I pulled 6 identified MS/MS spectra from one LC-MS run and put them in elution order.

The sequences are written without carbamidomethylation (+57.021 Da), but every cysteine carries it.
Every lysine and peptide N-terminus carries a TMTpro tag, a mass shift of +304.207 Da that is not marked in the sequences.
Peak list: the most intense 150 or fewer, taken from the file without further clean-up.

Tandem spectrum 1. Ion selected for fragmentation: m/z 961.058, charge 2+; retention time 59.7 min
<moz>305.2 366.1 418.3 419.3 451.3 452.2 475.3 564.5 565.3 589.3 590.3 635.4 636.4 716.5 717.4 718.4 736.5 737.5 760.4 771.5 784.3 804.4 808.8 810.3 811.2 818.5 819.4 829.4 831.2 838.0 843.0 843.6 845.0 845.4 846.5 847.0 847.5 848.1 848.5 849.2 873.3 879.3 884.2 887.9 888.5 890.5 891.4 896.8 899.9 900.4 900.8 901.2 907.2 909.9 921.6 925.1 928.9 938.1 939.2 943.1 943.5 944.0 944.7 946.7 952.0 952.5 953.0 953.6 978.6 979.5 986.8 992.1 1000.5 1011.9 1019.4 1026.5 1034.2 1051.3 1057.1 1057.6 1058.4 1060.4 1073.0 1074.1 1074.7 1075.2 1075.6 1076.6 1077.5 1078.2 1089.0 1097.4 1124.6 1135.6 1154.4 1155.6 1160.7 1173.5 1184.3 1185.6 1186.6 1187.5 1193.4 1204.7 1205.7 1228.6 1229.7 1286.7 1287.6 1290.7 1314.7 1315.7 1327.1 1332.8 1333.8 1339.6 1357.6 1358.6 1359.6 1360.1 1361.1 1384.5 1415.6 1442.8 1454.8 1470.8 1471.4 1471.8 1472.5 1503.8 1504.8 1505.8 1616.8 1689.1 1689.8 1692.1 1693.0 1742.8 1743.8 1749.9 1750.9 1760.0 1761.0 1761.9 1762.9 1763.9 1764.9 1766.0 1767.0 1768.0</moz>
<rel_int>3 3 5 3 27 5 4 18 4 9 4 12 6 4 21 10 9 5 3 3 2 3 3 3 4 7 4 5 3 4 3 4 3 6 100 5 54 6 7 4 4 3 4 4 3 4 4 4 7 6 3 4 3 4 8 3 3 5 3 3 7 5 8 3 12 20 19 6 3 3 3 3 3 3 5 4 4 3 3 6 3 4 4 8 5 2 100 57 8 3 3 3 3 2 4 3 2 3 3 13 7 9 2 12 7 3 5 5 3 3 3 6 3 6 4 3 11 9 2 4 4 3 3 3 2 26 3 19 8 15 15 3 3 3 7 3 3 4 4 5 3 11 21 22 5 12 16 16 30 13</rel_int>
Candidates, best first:
* LGNQEPGGQTALK [0.99]
Chemical formula: C71[13C]14H143N19[15N]4O26
Theoretical neutral mass: 1920.0926 Da
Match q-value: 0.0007
Matched peaks: 418.3 b1, 451.3 y1, 452.2 y1+i, 475.3 b2, 564.5 y2, 565.3 y2+i, 589.3 b3, 590.3 b3+i, 635.4 y3, 636.4 y3+i, 717.4 b4, 736.5 y4, 737.5 y4+i, 818.5 a5, 829.4 b5-NH3, 846.5 b5, 921.6 y6, 943.5 b6, 952.0 precursor-H2O(2+), 953.0 precursor-NH3(2+), 978.6 y7, 1000.5 b7, 1057.6 b8, 1058.4 b8+i, 1075.6 y8, 1076.6 y8+i, 1185.6 b9, 1186.6 b9+i, 1204.7 y9, 1205.7 y9+i, 1286.7 b10, 1287.6 b10+i, 1315.7 y10-NH3, 1332.8 y10, 1333.8 y10+i, 1357.6 b11, 1358.6 b11+i, 1470.8 b12, 1503.8 y12, 1504.8 y12+i

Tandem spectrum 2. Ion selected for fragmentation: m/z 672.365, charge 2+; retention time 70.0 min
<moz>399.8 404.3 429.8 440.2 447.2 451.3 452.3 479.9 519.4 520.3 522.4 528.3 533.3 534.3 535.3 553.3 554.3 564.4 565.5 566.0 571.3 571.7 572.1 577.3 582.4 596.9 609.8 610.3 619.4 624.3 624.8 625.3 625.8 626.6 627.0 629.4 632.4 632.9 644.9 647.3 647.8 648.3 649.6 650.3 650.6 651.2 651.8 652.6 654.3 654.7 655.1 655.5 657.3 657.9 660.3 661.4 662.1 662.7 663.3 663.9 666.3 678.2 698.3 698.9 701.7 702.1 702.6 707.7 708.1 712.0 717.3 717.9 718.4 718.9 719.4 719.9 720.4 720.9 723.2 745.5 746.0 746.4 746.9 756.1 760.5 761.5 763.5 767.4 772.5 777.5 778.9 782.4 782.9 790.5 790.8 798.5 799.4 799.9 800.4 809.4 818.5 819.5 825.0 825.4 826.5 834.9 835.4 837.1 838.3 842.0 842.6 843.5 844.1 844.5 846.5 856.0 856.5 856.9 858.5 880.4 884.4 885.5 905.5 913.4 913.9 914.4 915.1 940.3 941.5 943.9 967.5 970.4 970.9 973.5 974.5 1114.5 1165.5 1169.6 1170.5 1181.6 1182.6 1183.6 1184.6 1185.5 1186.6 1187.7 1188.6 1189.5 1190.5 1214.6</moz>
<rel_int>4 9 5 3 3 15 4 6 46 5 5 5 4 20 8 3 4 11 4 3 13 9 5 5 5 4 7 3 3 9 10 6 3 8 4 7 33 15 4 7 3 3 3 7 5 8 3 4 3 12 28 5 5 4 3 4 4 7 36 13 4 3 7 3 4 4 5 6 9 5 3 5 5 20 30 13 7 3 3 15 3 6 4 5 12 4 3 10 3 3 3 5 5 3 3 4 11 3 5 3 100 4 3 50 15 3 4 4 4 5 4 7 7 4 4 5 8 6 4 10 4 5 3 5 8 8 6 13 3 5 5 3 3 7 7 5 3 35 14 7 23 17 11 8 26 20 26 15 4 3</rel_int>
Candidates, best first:
* VDFTLSSDR [0.98]
Chemical formula: C52[13C]7H95N13[15N]2O20
Theoretical neutral mass: 1342.7053 Da
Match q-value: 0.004
Matched peaks: 404.3 b1, 519.4 b2, 520.3 b2+i, 663.3 precursor-H2O(2+), 666.3 b3, 767.4 b4, 825.4 y7, 826.5 y7+i, 880.4 b5, 940.3 y8, 941.5 y8+i, 967.5 b6, 1169.6 b8, 1170.5 b8+i

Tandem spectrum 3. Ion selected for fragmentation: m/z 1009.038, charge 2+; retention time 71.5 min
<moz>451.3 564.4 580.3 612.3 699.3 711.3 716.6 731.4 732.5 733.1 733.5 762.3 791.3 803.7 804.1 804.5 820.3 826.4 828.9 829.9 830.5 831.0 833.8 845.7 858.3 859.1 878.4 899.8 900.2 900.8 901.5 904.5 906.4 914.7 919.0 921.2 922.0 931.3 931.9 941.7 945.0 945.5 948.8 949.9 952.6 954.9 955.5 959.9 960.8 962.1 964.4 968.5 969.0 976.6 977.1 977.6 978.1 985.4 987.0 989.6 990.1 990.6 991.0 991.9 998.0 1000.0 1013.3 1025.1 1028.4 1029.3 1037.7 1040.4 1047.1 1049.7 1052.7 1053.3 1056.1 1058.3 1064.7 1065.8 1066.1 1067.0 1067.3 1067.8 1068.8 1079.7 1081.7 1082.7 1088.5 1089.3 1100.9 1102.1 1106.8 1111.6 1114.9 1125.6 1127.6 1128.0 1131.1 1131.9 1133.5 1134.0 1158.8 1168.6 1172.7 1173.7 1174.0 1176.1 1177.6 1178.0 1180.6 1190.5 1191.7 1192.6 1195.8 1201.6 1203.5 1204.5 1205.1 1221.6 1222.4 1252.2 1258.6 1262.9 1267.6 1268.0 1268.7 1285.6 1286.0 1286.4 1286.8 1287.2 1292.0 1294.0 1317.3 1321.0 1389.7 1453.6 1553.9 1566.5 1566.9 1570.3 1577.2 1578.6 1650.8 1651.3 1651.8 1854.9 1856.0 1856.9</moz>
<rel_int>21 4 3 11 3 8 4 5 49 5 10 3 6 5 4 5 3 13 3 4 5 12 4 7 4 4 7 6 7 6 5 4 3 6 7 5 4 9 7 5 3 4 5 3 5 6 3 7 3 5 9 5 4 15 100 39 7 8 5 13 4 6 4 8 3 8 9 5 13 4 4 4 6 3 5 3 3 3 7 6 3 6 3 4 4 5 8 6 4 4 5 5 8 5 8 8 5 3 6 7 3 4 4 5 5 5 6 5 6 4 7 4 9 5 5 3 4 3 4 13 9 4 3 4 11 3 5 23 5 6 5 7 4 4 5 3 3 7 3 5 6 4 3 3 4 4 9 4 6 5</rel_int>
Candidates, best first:
* CVM(+15.99)DSDGSIPALK [0.99]
Chemical formula: C73[13C]14H147N17[15N]4O28S2
Theoretical neutral mass: 2016.0517 Da
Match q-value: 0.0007
From protein: ADAM metallopeptidase domain 7 (ADAM7, A0A5K1VF20)
Location: 357-369
Organism: Macaca mulatta
Matched peaks: 451.3 y1, 711.3 b3, 732.5 y4, 826.4 b4, 845.7 y5, 989.6 y7, 1000.0 precursor-H2O(2+), 1028.4 b6, 1029.3 b6+i, 1173.7 y9-H2O, 1191.7 y9, 1192.6 y9+i, 1267.6 b9-H2O, 1285.6 b9, 1453.6 b11

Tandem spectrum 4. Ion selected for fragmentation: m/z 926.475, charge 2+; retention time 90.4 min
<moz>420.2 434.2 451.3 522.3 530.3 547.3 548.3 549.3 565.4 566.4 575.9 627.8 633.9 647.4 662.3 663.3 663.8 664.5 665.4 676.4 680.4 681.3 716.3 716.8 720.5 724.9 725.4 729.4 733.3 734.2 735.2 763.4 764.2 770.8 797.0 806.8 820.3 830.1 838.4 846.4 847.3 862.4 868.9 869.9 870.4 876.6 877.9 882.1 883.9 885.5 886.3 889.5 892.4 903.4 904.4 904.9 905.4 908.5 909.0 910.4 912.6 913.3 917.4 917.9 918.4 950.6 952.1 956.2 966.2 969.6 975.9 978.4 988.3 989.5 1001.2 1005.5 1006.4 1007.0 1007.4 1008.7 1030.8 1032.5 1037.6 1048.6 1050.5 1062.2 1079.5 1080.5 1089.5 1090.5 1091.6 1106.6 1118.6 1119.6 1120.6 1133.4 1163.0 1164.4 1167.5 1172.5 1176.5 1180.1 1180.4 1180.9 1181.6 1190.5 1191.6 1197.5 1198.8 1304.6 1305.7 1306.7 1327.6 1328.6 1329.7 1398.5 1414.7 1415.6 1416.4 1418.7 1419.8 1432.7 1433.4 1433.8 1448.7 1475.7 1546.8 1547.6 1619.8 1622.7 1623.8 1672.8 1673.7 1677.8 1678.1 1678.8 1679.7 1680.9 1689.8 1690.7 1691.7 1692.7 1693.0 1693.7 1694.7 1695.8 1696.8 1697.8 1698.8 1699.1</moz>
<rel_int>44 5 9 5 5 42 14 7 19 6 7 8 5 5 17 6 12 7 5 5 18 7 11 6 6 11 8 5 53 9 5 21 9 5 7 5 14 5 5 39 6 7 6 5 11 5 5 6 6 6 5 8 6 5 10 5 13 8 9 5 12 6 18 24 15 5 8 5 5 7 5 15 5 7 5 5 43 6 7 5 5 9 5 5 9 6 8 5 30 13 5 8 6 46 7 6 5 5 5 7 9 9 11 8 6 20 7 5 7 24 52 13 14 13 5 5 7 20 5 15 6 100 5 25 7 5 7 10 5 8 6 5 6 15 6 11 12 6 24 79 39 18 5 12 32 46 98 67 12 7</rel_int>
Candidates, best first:
* DQNTGWIGELGAMR [0.99]
Chemical formula: C73[13C]7H127N21[15N]2O25S
Theoretical neutral mass: 1850.9270 Da
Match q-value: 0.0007
From protein: Amine oxidase (IL4I1, F6PJF4)
Location: 125-138
Organism: Macaca mulatta
Matched peaks: 420.2 b1, 434.2 y4, 547.3 y5, 548.3 b2, 549.3 b2+i, 662.3 b3, 663.3 b3+i, 676.4 y6, 716.3 y7-NH3, 733.3 y7, 734.2 y7+i, 763.4 b4, 764.2 b4+i, 820.3 b5, 846.4 y8, 847.3 y8+i, 917.4 precursor-H2O(2+), 978.4 a6, 989.5 b6-NH3, 1006.4 b6, 1032.5 y9, 1089.5 y10, 1090.5 y10+i, 1119.6 b7, 1120.6 b7+i, 1172.5 y11-H2O, 1176.5 b8, 1190.5 y11, 1191.6 y11+i, 1304.6 y12, 1305.7 b9, 1306.7 b9+i, 1414.7 y13-H2O, 1418.7 b10, 1419.8 b10+i, 1432.7 y13, 1475.7 b11, 1546.8 b12, 1677.8 b13

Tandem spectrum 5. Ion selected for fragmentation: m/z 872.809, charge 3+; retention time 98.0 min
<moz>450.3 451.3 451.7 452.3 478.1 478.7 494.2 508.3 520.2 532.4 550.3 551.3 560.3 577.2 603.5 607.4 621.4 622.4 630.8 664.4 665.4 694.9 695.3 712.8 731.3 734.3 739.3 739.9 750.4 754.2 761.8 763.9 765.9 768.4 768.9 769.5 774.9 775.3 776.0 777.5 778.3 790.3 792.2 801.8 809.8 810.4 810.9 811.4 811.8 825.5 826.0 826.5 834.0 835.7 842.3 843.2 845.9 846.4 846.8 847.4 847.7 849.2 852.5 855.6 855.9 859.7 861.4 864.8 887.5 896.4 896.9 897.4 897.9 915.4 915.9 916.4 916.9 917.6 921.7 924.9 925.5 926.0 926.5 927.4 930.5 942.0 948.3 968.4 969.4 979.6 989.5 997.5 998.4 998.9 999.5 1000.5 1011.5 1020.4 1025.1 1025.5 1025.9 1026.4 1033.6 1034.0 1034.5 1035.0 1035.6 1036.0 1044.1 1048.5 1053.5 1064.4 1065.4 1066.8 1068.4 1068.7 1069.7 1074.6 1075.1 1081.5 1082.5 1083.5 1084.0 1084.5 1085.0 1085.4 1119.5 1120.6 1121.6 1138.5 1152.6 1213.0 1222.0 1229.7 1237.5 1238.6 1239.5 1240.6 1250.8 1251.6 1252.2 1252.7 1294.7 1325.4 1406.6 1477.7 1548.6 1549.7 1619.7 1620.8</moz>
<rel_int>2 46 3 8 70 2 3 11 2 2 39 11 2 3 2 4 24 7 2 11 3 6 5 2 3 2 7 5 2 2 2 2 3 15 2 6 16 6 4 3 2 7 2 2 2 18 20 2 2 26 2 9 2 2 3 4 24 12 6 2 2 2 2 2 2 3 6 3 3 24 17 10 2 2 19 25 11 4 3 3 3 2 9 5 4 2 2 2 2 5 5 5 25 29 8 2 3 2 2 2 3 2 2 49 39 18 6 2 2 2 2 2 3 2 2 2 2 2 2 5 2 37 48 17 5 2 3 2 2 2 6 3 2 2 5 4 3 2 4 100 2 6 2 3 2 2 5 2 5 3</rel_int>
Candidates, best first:
* ATLDVDEAGTEAAAATGFAVK [0.90]
Chemical formula: C102[13C]14H188N24[15N]4O39
Theoretical neutral mass: 2615.3940 Da
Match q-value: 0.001
Matched peaks: 451.3 y1, 550.3 y2, 551.3 y2+i, 621.4 y3, 622.4 y3+i, 768.4 y4, 774.9 b13(2+), 810.9 b14(2+), 825.5 y5, 845.9 b15(2+), 896.4 b16(2+), 915.9 b17-H2O(2+), 924.9 b17(2+), 926.5 y6, 927.4 y6+i, 997.5 y7, 998.9 b18(2+), 1034.0 b19(2+), 1068.7 y8, 1084.0 b20(2+), 1119.5 b8, 1120.6 b8+i, 1406.6 b11, 1477.7 b12, 1619.7 b14, 1620.8 b14+i

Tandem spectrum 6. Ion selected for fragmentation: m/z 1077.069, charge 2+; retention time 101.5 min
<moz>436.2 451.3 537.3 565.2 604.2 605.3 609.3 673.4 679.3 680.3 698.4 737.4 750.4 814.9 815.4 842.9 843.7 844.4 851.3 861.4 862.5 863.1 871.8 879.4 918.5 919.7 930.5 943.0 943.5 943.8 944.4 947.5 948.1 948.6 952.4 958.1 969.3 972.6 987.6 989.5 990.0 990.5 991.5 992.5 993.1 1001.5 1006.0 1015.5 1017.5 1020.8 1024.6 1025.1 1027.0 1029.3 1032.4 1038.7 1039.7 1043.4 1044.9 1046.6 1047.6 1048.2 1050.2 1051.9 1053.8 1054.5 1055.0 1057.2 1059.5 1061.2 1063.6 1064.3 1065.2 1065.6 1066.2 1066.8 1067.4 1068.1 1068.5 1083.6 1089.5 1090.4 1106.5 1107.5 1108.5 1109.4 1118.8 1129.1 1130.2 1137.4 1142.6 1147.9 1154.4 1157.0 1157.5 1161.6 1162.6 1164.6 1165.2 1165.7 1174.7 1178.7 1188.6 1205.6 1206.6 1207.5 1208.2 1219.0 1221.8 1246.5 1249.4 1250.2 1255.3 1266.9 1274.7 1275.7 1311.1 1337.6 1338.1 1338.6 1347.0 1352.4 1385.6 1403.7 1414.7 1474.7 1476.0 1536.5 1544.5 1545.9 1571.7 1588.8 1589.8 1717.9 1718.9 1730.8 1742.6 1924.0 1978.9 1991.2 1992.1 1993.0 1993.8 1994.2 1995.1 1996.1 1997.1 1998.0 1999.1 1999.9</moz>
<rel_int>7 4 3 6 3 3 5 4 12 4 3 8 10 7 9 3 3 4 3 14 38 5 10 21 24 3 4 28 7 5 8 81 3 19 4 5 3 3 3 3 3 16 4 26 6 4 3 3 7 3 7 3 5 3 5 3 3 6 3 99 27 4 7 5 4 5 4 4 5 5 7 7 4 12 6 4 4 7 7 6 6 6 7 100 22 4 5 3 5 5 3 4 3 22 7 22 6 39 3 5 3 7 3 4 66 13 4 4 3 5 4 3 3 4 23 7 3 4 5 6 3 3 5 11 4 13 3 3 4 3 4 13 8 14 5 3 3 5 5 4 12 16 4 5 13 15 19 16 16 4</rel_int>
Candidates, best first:
* MENAELDVPIQSVFTR [0.99]
Chemical formula: C88[13C]7H154N22[15N]2O30S
Theoretical neutral mass: 2152.1159 Da
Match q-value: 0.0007
Matched peaks: 436.2 b1, 537.3 a2, 565.2 b2, 609.3 y5, 679.3 b3, 680.3 b3+i, 737.4 y6, 750.4 b4, 861.4 b5-H2O, 862.5 b5-NH3, 879.4 b5, 947.5 y8, 992.5 b6, 1046.6 y9, 1047.6 y9+i, 1089.5 b7-H2O, 1107.5 b7, 1108.5 b7+i, 1161.6 y10, 1162.6 y10+i, 1188.6 b8-H2O, 1206.6 b8, 1207.5 b8+i, 1274.7 y11, 1403.7 y12, 1474.7 y13, 1571.7 y14-NH3, 1588.8 y14, 1589.8 y14+i, 1717.9 y15, 1718.9 y15+i, 1730.8 b13, 1978.9 b15

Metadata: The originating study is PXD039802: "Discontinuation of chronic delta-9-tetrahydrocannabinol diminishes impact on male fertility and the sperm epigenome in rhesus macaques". Source organism: Macaca mulatta. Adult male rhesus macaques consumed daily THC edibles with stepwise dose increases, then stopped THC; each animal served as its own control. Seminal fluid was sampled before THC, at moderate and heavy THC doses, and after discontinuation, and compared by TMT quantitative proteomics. The sample: run type: fraction series; material: seminal fluid; mixed conditions: pre-THC, moderate THC, heavy THC and post-discontinuation samples plus pooled reference. The protease here was trypsin. Run on Orbitrap Fusion. Fragment masses are of low resolution, good to about 0.5 m/z.